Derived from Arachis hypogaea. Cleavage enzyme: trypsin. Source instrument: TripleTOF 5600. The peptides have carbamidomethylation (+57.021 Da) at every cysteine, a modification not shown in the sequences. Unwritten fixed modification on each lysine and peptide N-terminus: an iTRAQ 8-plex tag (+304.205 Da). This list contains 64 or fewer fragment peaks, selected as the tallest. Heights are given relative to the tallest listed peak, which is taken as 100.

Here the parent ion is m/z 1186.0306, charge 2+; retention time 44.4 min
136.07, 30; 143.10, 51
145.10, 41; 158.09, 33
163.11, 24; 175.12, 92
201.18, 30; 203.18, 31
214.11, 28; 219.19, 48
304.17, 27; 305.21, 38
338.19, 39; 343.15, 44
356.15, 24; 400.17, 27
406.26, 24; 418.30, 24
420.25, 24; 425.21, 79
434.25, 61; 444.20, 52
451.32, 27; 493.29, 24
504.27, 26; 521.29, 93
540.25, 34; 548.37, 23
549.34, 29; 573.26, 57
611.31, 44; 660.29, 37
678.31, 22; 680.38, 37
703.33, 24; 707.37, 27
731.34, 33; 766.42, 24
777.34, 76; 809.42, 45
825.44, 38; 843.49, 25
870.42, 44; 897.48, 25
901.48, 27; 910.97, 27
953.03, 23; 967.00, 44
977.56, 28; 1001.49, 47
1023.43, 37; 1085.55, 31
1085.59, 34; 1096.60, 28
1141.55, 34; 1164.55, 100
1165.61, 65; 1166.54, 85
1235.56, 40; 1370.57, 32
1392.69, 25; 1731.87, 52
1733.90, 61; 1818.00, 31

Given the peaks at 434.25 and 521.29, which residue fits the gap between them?
Spacing 87.04 -> serine (S), residue mass 87.03.

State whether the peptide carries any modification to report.
No, none to report.

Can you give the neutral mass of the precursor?
By the relation M = (m/z − 1.00728) × 2, M is 2370.047 Da.

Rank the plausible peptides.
{"ESWYMAYIMDTNEEER": "99%"}

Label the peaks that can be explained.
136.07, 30 immonium Y; 143.10, 51 n/a
145.10, 41 n/a; 158.09, 33 y(1)-NH3
163.11, 24 n/a; 175.12, 92 y(1)
201.18, 30 n/a; 203.18, 31 n/a
214.11, 28 n/a; 219.19, 48 n/a
304.17, 27 y(2); 305.21, 38 intact tag
338.19, 39 n/a; 343.15, 44 n/a
356.15, 24 n/a; 400.17, 27 n/a
406.26, 24 a(1); 418.30, 24 n/a
420.25, 24 n/a; 425.21, 79 n/a
434.25, 61 b(1); 444.20, 52 n/a
451.32, 27 n/a; 493.29, 24 a(2)
504.27, 26 n/a; 521.29, 93 b(2)
540.25, 34 n/a; 548.37, 23 n/a
549.34, 29 n/a; 573.26, 57 n/a
611.31, 44 n/a; 660.29, 37 n/a
678.31, 22 n/a; 680.38, 37 n/a
703.33, 24 n/a; 707.37, 27 b(3)
731.34, 33 n/a; 766.42, 24 n/a
777.34, 76 y(6); 809.42, 45 n/a
825.44, 38 n/a; 843.49, 25 n/a
870.42, 44 b(4); 897.48, 25 n/a
901.48, 27 n/a; 910.97, 27 n/a
953.03, 23 n/a; 967.00, 44 n/a
977.56, 28 n/a; 1001.49, 47 n/a
1023.43, 37 n/a; 1085.55, 31 n/a
1085.59, 34 n/a; 1096.60, 28 n/a
1141.55, 34 n/a; 1164.55, 100 n/a
1165.61, 65 n/a; 1166.54, 85 n/a
1235.56, 40 b(7); 1370.57, 32 y(11)
1392.69, 25 n/a; 1731.87, 52 n/a
1733.90, 61 n/a; 1818.00, 31 n/a

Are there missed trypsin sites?
Missed cleavages: none.

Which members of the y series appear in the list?
y1, y2, y6 and y11.

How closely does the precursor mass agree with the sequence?
Theoretical m/z = 1186.0298, thus error = +0.7 ppm.

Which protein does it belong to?
Tr-type G domain-containing protein (Ahy_A03g010752, A0A445DNE3), residues 132 to 147 (other genes whose proteins hold it: 3).